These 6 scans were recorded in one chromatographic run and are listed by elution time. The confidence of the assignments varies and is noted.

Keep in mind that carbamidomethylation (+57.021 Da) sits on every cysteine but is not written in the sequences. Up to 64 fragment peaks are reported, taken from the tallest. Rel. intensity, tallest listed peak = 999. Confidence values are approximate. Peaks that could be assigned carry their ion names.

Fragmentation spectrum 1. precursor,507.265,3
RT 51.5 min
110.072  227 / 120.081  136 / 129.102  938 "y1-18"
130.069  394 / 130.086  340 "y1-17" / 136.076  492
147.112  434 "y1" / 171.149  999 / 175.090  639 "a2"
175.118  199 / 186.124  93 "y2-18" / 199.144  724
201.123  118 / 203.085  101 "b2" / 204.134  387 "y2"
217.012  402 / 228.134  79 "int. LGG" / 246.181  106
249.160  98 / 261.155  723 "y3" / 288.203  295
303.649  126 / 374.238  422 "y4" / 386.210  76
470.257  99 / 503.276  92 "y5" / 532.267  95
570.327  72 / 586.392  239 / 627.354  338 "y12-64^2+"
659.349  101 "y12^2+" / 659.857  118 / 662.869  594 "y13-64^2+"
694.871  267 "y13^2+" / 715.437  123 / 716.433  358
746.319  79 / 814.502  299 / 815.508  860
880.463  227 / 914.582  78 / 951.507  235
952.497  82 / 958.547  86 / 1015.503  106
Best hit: MAGMRPIM(+15.99)LELGGK (prob. 0.70) or MAGM(+15.99)RPIMLELGGK (prob. 0.25)
Neutral mass: 1518.773 Da

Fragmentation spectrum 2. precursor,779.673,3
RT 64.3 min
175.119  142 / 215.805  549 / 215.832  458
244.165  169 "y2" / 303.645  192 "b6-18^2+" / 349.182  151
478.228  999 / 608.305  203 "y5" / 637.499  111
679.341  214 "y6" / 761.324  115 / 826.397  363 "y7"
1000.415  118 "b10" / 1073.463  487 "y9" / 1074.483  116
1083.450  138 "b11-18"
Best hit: MLHANGGGFDTYSCFAYSNPK (prob. 0.90)
Share of listed intensity explained: 42% | Bond coverage: 6 of 20 | Neutral mass: 2335.997 Da

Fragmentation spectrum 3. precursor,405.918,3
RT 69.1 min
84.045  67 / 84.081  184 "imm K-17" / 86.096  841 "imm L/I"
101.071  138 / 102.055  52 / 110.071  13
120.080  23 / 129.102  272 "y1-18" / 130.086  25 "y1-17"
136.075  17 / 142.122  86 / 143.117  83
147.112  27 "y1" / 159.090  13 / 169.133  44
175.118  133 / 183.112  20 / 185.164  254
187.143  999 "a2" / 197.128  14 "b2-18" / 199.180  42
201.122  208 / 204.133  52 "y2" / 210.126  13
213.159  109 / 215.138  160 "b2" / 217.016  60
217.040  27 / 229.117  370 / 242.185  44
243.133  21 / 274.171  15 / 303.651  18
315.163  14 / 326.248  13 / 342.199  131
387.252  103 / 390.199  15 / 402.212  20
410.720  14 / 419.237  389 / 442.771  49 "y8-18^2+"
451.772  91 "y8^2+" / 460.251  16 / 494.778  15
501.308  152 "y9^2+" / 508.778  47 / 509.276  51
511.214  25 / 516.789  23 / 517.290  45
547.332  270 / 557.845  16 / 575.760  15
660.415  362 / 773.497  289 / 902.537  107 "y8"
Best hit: LTVKDVDLKGK (prob. 0.65) or something unlisted (prob. 0.35)
Neutral mass: 1214.732 Da

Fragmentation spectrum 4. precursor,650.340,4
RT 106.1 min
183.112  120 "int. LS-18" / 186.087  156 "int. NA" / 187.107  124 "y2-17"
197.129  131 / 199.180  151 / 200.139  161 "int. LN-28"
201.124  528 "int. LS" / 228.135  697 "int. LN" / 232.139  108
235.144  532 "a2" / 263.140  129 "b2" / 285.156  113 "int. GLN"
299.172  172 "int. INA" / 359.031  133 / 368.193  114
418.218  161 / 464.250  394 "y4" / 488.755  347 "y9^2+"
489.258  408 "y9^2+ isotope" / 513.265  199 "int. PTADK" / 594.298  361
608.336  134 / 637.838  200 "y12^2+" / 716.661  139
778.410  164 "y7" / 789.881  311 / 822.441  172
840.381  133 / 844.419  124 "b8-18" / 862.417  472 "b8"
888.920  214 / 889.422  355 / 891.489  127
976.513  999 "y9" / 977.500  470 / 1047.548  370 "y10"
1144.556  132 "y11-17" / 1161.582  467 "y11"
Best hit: YVGLNLSDYVSIINAPTADKPYGK (prob. 0.90)
Share of listed intensity explained: 69% | Bond coverage: 8 of 23 | Neutral mass: 2597.331 Da

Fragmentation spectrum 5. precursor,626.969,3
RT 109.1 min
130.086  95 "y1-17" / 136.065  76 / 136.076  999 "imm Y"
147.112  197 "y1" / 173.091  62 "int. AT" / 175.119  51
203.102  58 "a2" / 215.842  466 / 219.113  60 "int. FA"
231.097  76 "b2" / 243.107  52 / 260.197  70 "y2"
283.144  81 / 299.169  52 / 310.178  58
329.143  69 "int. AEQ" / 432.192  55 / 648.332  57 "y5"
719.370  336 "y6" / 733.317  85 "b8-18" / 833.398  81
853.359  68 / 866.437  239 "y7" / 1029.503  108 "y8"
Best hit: TEATGYGAVYFAEQMLK (prob. 0.90)
Share of listed intensity explained: 71% | Bond coverage: 7 of 16 | Neutral mass: 1877.885 Da

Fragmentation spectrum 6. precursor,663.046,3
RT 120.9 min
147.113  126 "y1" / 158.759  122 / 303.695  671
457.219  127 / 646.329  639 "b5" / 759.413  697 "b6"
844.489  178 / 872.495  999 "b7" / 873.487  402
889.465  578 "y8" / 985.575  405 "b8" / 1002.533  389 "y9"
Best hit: FRNLDLLLIDDIQSLAK (prob. 0.90)
Share of listed intensity explained: 72% | Bond coverage: 6 of 16 | Neutral mass: 1986.116 Da

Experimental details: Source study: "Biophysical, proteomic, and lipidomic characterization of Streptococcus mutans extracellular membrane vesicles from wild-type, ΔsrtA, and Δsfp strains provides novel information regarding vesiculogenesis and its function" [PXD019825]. Sample organism: Streptococcus mutans serotype C. Recorded for this sample: material: cytoplasmic membrane; medium: Terleckyj defined medium; genotype: srtA deletion. Peptides were produced with trypsin as the protease. Analysis was carried out on Q Exactive HF.